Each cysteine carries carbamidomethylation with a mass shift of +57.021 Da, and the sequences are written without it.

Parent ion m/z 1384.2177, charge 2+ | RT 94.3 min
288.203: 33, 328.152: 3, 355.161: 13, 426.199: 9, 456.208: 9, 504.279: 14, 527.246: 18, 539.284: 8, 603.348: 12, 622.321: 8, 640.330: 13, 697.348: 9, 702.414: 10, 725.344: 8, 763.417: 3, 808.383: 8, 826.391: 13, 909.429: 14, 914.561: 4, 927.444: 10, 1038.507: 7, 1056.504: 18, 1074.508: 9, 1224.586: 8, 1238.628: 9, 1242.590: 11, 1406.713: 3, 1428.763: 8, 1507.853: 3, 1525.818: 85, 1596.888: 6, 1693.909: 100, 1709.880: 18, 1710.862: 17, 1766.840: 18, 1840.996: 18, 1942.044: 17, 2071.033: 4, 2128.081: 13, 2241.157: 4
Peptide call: TPEQALGETFPAPPGSSGELVVVTDLR (0.99)
Modified residues: none; Theoretical neutral mass: 2766.4076 Da; Mass error: +4.8 ppm; Cleavages seen: 16 of 26; Source protein: GTP cyclohydrolase I (MXAN_2955, Q1D858); Residues: 43-69; Protein's organism: Myxococcus xanthus; Neutral mass: 2766.421 Da
Interpreted peaks:
288.203	y_2
504.279	y_4
603.348	y_5
702.414	y_6
914.561	y_8
1428.763	y_14
1525.818	y_15
763.417	y_15^2
1596.888	y_16
1693.909	y_17
1840.996	y_18
1942.044	y_19
2071.033	y_20
2128.081	y_21
2241.157	y_22
328.152	b_3
456.208	b_4
527.246	b_5
640.330	b_6
697.348	b_7
826.391	b_8
927.444	b_9
1074.508	b_10
1242.590	b_12
622.321	b_6-H2O
808.383	b_8-H2O
909.429	b_9-H2O
1056.504	b_10-H2O
1224.586	b_12-H2O
355.161	PEQ internal
426.199	PEQA internal
539.284	PEQAL internal

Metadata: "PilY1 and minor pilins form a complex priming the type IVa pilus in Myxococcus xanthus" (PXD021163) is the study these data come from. The sample material stems from Myxococcus xanthus DK 1622. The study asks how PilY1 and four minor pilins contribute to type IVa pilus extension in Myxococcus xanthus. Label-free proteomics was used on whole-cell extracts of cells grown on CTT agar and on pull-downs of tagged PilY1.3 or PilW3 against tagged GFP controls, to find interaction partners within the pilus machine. Cells lysed in 2% SLS at 95 °C, reduced (TCEP), alkylated (iodoacetamide), acetone precipitated, trypsin digested, C18 desalted; nanoLC C18 120 min gradient on Q Exactive Plus, data-dependent MS/MS, label-free quantification (iBAQ). Sample details: strain: DK1622 derivative. The peptides result from digestion with trypsin.